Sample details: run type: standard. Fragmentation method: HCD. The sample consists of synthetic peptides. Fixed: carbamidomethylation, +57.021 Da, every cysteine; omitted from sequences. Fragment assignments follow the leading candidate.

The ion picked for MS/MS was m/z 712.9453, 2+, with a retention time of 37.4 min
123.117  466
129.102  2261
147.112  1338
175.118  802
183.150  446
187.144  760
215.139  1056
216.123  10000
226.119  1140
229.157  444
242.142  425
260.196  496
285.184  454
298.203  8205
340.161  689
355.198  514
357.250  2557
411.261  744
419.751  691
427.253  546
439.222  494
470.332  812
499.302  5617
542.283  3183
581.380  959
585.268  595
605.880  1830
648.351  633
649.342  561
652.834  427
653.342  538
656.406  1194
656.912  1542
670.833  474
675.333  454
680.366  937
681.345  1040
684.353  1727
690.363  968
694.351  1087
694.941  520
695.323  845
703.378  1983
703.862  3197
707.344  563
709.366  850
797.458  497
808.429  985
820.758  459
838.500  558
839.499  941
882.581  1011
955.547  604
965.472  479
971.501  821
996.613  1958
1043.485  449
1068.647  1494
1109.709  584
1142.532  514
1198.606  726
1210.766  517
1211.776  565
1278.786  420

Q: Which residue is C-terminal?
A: The residue is lysine (K).

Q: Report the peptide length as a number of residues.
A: Length: 13 residues.

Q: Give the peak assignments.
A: 147.112 is y1 +K | 260.196 is y2 +I | 357.250 is y3 +P | 470.332 is y4 +L | 882.581 is y8 | 996.613 is y9 +N | 1109.709 is y10 +I | 1210.766 is y11 +T | 605.880 is y11 2+ | 656.406 is y12 2+ +T | 215.139 is b2 +IT | 955.547 is b9 | 1068.647 is b10 +L | 1278.786 is b12 +PI | 129.102 is y1-H2O | 411.261 is b4-H2O | 187.144 is a2 | 656.912 is y12 2+ 13C | 1211.776 is y11 13C

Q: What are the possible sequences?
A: ITTINGLNKLPIK (prob. 0.99)

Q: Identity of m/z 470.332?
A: m/z 470.332 is labelled y4, which refers to the last 4 residues (LPIK), charge 1+.

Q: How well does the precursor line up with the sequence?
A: The m/z should be 712.9454 in theory, so the error is -0.1 ppm.

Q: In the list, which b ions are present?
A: b2, b9, b10 and b12.

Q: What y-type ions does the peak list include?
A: y1, y2, y3, y4, y8, y9, y10, y11 and y12.